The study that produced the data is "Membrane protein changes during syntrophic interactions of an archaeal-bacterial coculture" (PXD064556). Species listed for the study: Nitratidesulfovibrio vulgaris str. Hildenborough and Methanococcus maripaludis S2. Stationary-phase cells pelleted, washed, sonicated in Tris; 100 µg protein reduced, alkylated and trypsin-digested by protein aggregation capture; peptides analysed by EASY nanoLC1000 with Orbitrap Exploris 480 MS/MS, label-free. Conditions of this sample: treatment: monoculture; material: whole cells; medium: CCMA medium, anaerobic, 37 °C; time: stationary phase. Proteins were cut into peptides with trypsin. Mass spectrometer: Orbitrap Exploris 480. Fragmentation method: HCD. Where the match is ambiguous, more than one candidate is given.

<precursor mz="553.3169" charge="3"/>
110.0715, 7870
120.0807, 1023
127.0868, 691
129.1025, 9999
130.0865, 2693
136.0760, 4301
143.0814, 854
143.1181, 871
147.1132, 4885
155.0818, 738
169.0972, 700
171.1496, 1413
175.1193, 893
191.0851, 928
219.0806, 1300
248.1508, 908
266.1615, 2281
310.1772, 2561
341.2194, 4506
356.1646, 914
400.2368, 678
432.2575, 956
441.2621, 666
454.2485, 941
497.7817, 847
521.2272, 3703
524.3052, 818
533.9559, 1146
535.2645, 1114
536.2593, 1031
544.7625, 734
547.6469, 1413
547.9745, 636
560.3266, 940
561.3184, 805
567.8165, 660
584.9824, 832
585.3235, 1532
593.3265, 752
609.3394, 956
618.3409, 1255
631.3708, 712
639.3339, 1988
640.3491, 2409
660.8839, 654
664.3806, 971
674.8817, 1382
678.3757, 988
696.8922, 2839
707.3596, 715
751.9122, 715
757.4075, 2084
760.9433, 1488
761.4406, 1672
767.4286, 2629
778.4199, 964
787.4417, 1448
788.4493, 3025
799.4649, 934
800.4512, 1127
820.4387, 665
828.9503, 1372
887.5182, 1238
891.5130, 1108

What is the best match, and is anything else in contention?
{"HKIGIDNLKDTIYK": 0.99}

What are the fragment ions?
110.0715,imm H
129.1025,y1-H2O
130.0865,y1-NH3
136.0760,imm Y
147.1132,y1
248.1508,b2-H2O
266.1615,b2
310.1772,y2
497.7817,y8 2+
524.3052,y4
547.6469,p-NH3 3+
567.8165,b10 2+
609.3394,b11-H2O 2+
618.3409,b11 2+
639.3339,y5
640.3491,y11 2+
664.3806,b6
674.8817,b12 2+
696.8922,y12 2+
760.9433,y13 2+
761.4406,y13 2+ isotope
767.4286,y6
778.4199,b7
891.5130,b8

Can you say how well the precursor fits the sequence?
Computed m/z 553.3139, giving +5.4 ppm error.

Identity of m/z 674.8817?
Identity of m/z 674.8817: b12 2+ - the first 12 residues (HKIGIDNLKDTI), charge 2+.

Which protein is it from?
Ferrous iron transport protein B (feoB, Q6LZJ7, Methanococcus maripaludis), residues 149 to 162.

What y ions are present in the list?
y1, y2, y4, y5, y6, y8, y11, y12 and y13.